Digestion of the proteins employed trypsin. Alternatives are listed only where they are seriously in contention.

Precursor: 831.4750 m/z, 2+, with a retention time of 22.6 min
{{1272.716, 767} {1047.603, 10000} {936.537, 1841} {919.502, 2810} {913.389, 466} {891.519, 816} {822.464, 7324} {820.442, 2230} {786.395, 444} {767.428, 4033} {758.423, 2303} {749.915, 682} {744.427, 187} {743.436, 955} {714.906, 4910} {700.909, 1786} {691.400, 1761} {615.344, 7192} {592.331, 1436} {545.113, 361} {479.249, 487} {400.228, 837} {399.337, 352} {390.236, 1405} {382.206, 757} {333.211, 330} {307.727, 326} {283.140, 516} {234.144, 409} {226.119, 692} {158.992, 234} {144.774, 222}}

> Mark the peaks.
226.119	int(PQ)
234.144	y2
283.140	int(PQG)
333.211	y3
382.206	int(PQGV)
390.236	y4
479.249	b4
592.331	b5
615.344	y6
691.400	b6
714.906	b13 2+
743.436	y7
744.427	y14-H2O 2+
749.915	b14-NH3 2+
758.423	b14 2+
820.442	b7
822.464	parent-H2O 2+
891.519	a8
919.502	b8
1047.603	b9
1272.716	b11

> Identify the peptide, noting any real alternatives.
RGQHIVEVKPQGVSK (99%)

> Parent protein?
Probable alpha,alpha-trehalose-phosphate synthase [UDP-forming] 11 (TPS11, Q9ZV48), residues 736 to 750; number of other genes with the same peptide: 9.

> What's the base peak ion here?
What appears at m/z 1047.603 is b9, namely the first 9 residues (RGQHIVEVK), charge 1+.

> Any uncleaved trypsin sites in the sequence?
1 skipped, after R1.

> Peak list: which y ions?
y2, y3, y4, y6 and y7.